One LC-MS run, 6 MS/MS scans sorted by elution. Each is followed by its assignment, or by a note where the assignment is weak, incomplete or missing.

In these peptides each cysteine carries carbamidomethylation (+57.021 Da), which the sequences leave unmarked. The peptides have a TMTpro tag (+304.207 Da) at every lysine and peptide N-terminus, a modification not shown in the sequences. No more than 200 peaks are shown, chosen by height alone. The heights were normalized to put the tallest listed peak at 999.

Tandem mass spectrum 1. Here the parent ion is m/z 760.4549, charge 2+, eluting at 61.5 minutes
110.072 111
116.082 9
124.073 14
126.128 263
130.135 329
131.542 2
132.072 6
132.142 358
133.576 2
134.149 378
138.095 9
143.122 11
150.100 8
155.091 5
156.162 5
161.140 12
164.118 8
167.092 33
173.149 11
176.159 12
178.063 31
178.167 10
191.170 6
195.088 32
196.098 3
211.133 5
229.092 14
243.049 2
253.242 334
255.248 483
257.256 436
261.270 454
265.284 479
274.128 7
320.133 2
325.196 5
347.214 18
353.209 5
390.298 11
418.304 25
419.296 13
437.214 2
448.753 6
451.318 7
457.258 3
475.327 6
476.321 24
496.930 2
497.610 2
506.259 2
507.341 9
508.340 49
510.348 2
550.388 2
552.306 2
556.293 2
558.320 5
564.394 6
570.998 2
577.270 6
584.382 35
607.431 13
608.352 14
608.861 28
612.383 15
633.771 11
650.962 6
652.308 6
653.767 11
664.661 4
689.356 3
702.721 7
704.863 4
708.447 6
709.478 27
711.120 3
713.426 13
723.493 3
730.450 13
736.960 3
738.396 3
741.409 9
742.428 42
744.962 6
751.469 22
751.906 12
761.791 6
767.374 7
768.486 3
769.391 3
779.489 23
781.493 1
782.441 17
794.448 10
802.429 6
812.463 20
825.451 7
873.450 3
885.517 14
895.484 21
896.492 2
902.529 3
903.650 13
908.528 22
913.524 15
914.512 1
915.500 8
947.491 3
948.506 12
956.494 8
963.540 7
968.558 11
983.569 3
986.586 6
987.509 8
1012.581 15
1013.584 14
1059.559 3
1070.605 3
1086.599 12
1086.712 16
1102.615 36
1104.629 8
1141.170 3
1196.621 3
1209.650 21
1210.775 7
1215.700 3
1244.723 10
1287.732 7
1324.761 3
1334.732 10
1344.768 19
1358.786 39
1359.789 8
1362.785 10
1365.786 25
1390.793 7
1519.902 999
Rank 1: LGHEATVGK (high)
Measured neutral mass: 1518.895 Da; Residues whose order the peaks leave open: none
Peaks accounted for: imm. H 110.072, reporter 126.128, reporter 130.135, reporter 132.142, reporter 134.149, a1 390.298, b1 418.304, y1 451.318, b6^2 457.258, b2 475.327, y2 508.340, a3 584.382, b3 612.383, prec-H2O^2 751.469, y5 779.489, b5-H2O 794.448, b5 812.463, a6 885.517, b6-H2O 895.484, b6-H2O 13C 896.492, y6 908.528, b6 913.524, b7 1012.581, b7 13C 1013.584, y8 1102.615

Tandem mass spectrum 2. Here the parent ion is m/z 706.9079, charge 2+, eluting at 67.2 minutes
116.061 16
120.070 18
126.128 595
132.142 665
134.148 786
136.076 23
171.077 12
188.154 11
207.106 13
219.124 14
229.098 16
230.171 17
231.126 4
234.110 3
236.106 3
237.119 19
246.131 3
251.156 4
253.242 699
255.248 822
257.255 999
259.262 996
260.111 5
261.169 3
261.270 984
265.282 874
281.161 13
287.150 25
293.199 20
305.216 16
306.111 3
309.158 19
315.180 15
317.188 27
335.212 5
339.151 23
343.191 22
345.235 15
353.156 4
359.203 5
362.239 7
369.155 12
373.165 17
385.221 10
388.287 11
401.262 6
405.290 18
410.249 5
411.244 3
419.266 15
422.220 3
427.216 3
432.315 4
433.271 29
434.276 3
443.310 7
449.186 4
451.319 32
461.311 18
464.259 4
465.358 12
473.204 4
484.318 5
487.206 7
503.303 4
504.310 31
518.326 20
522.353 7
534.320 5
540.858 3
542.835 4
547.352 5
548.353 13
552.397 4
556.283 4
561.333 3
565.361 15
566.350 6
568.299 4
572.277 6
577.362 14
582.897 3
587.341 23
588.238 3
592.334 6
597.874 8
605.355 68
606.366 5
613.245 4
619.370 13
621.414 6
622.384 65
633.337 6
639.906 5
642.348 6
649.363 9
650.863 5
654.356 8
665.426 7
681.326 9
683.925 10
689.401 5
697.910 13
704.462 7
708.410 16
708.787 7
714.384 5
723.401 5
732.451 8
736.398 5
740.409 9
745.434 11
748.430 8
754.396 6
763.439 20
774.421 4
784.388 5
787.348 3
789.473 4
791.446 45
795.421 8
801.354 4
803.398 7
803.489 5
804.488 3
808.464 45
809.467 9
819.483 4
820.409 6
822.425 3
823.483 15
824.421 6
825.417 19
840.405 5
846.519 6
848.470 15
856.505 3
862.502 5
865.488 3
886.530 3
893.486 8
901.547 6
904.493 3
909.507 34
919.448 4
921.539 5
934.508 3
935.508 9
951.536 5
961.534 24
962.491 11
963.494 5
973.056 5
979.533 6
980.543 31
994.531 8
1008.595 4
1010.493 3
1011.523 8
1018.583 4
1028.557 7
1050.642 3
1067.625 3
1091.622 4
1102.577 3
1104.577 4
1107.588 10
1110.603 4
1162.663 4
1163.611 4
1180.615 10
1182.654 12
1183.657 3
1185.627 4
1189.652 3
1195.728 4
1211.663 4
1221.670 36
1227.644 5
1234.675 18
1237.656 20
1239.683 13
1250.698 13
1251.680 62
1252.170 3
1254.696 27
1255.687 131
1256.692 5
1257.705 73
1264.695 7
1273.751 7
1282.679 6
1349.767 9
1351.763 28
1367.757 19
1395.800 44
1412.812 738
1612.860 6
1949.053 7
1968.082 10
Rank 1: QATWGNK (high)
Measured neutral mass: 1411.801 Da; Residues whose order the peaks leave open: none
Peaks accounted for: reporter 126.128, reporter 132.142, reporter 134.148, whole tag 305.216, b1 433.271, b1 13C 434.276, y1 451.319, b2 504.310, y2-H2O 547.352, y2 565.361, a3 577.362, b3-H2O 587.341, b3 605.355, y3 622.384, prec-H2O^2 697.910, a4 763.439, b4 791.446, y4 808.464, y4 13C 809.467, y5 909.507, a6 934.508, b6 962.491, b6 13C 963.494, y6 980.543, prec 1412.812
Likely interfering peptide: NTVIATGGYGR [z=2] - b3 619.370, y7 681.326, b4 732.451, b5 803.489, y9 893.486, y10 994.531, b8 1018.583

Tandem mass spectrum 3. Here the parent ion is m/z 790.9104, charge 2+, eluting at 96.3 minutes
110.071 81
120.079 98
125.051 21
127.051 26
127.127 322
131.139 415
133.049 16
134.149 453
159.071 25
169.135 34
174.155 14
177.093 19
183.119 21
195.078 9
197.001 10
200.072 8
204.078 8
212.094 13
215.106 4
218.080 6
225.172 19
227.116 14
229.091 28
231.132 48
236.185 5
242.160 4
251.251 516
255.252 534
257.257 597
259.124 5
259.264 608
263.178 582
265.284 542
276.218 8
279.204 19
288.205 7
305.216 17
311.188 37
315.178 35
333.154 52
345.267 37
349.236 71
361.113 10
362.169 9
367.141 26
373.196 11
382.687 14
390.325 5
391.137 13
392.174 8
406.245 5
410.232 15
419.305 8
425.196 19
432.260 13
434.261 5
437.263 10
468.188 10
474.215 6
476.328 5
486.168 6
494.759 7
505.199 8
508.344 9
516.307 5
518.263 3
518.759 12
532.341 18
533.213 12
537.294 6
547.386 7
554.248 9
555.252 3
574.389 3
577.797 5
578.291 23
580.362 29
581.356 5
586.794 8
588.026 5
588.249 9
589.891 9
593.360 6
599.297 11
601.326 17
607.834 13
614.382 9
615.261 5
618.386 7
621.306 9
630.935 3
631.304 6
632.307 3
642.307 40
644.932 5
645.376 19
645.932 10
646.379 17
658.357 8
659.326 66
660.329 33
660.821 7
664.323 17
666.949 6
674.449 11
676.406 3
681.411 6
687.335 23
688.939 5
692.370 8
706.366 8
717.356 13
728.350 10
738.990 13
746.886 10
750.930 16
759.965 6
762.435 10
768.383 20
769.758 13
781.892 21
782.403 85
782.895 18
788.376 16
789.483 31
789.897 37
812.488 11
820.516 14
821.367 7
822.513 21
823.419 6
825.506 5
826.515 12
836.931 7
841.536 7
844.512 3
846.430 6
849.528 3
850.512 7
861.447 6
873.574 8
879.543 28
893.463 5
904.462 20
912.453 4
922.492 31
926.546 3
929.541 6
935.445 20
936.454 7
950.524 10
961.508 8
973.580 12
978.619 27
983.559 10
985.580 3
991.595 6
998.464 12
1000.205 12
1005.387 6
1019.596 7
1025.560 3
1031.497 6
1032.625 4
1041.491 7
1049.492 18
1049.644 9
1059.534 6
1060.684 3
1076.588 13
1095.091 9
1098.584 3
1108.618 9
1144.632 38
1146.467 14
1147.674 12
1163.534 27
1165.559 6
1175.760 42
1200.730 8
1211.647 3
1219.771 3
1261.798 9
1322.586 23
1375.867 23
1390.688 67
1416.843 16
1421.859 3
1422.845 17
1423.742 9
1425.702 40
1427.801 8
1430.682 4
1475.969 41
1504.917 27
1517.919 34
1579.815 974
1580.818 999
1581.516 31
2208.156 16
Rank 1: INNFEPNCLR (high)
Measured neutral mass: 1579.806 Da; Residues whose order the peaks leave open: P6-C8, L9-R10
Peaks accounted for: imm. F 120.079, reporter 127.127, reporter 131.139, reporter 134.149, y2 288.205, whole tag 305.216, b2 532.341, a3 618.386, y5-NH3 642.307, y5 659.326, y5 13C 660.329, prec-NH3^2 782.403, y6 788.376, b5 922.492, y7 935.445, y7 13C 936.454, y8-H2O 1031.497, y8 1049.492, y9 1163.534, prec 1580.818

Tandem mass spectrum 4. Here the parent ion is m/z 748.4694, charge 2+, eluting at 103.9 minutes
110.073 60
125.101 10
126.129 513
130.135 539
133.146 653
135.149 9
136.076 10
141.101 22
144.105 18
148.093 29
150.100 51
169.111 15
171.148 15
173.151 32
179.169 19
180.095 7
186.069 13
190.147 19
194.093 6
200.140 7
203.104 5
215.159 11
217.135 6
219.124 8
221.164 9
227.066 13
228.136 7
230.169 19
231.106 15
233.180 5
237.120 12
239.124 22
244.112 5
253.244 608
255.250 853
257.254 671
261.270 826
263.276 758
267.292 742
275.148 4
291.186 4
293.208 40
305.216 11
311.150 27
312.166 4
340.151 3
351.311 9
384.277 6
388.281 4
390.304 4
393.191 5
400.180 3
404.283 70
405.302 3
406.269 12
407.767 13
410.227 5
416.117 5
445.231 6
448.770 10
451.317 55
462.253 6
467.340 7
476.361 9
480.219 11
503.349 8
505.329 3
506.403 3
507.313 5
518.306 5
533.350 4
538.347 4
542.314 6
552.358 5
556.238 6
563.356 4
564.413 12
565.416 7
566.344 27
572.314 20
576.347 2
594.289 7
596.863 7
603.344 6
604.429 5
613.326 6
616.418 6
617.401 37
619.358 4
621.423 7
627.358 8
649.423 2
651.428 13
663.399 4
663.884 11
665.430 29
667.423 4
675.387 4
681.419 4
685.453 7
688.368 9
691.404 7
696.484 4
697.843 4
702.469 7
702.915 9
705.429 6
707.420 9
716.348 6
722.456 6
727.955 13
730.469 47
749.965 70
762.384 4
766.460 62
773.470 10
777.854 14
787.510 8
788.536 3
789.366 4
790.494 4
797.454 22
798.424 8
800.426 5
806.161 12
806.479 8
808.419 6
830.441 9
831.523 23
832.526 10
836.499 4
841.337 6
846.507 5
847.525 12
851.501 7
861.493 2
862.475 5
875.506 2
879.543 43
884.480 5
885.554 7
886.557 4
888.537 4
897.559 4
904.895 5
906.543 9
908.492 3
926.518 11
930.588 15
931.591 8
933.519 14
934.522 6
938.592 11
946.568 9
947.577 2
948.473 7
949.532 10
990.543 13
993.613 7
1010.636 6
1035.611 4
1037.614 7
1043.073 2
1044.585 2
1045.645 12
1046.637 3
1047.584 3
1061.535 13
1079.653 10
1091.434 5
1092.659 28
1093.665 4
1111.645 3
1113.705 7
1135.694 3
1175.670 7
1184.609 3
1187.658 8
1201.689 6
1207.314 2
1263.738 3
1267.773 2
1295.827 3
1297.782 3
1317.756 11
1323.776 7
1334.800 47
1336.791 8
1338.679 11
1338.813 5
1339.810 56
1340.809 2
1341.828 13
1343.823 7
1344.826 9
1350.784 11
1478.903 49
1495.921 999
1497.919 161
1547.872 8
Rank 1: VVNLTVDK (high)
Measured neutral mass: 1494.924 Da; Residues whose order the peaks leave open: none
Peaks accounted for: reporter 126.129, reporter 130.135, reporter 133.146, reporter 135.149, b1 404.283, y1 451.317, b2 503.349, y2 566.344, b3 617.401, b4 730.469, y4 766.460, b5 831.523, b5 13C 832.526, y5 879.543, b6 930.588, b6 13C 931.591, y7 1092.659, y7 13C 1093.665, prec 1495.921

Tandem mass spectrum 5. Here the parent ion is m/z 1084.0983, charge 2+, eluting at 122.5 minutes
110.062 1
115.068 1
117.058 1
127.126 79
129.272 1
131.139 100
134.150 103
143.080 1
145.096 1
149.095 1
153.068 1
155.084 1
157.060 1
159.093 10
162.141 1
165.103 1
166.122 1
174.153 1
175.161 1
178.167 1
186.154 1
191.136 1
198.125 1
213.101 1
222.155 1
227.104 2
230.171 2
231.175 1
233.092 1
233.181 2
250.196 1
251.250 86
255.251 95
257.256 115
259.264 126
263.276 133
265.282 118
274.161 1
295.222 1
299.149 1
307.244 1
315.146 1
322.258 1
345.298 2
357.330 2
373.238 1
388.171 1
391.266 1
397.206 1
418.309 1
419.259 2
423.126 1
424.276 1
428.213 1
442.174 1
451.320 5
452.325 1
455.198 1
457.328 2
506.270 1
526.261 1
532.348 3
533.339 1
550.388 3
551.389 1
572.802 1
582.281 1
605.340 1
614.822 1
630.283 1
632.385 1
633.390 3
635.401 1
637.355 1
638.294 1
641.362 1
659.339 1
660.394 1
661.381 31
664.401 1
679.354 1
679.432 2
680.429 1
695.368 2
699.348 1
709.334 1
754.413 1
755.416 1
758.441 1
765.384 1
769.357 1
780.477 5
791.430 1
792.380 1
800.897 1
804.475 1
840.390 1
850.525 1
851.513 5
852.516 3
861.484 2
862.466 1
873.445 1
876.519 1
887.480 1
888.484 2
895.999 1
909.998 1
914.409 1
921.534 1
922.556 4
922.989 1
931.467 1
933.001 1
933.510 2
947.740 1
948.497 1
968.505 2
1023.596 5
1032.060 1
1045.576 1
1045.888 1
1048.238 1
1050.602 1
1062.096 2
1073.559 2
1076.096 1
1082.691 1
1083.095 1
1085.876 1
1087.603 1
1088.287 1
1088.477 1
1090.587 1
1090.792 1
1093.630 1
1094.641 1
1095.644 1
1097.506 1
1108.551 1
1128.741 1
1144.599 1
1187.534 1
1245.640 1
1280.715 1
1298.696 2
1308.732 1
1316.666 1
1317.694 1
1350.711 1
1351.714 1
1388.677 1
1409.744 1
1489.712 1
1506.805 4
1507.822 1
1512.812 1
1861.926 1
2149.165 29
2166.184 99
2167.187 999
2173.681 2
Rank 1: NLEPEWATAATEVK (low)
Measured neutral mass: 2166.182 Da
Peaks accounted for: reporter 127.126, reporter 131.139, reporter 134.150, imm. W 159.093, a1 391.266, b1 419.259, y1 451.320, y1 13C 452.325, b2 532.348, y2 550.388, y2 13C 551.389, a3 633.390, b3 661.381, y3 679.432, y3 13C 680.429, b4 758.441, y4 780.477, y5 851.513, y5 13C 852.516, b5 887.480, y6 922.556, y7 1023.596, b6 1073.559, y8 1094.641, y8 13C 1095.644, b7 1144.599, b8 1245.640, y9 1280.715, b9 1316.666, y10 1409.744, y11 1506.805, prec 2167.187

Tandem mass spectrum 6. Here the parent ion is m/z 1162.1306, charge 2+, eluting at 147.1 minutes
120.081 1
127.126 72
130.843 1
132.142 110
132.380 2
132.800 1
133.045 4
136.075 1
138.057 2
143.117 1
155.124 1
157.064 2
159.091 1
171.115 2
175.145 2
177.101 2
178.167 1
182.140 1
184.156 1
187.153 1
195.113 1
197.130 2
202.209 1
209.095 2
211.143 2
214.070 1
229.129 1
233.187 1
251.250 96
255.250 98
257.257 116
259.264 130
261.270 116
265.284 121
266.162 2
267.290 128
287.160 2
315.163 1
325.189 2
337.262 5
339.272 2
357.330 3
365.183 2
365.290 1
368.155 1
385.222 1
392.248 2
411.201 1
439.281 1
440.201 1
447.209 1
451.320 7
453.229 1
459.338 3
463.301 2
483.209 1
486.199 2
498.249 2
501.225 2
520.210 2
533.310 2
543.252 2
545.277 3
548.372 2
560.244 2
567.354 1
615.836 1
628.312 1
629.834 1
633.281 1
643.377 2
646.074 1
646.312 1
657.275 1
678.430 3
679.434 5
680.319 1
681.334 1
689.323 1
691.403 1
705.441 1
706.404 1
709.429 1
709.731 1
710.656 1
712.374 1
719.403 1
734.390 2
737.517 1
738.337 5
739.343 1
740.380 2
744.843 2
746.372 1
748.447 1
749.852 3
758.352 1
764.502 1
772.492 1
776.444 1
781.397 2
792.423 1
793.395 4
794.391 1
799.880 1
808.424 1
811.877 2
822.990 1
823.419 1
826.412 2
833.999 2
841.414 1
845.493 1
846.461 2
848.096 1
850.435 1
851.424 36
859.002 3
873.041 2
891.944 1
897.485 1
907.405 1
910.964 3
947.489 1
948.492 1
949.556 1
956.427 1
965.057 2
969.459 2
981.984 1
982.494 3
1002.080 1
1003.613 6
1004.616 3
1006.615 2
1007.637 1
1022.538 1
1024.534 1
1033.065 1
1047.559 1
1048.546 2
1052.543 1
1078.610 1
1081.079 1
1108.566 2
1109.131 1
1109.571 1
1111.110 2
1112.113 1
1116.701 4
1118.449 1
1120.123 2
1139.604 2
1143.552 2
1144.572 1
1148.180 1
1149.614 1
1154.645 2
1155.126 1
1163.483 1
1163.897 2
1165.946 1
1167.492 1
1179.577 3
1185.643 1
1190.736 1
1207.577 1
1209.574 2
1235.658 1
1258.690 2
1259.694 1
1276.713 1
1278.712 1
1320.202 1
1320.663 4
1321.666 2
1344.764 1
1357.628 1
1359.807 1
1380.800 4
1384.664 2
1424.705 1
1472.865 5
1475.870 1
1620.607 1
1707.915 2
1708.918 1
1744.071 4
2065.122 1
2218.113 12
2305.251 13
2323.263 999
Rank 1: SCEGIPVCLPLNLDK (low)
Measured neutral mass: 2322.247 Da
Peaks accounted for: reporter 127.126, reporter 132.142, b1 392.248, y1 451.320, y3 679.434, b4 738.337, b4 13C 739.343, y4-NH3 776.444, b5 851.424, y6 1003.613, y6 13C 1004.616, b7 1047.559, y7 1116.701, a8 1179.577, b8 1207.577, y8-H2O 1258.690, y8-H2O 13C 1259.694, y8 1276.713, b9 1320.663, b9 13C 1321.666, y10 1472.865, prec 2323.263

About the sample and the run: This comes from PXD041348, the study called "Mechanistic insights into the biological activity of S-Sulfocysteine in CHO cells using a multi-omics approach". Sampled organism(s): Cricetulus griseus. The sample: run type: fraction series; strain: CHO-K1 GS; material: cells; extract: tryptic peptides, high pH reversed-phase fraction; fraction: fraction 3. Digestion enzyme: trypsin. Instrument | timsTOF Pro.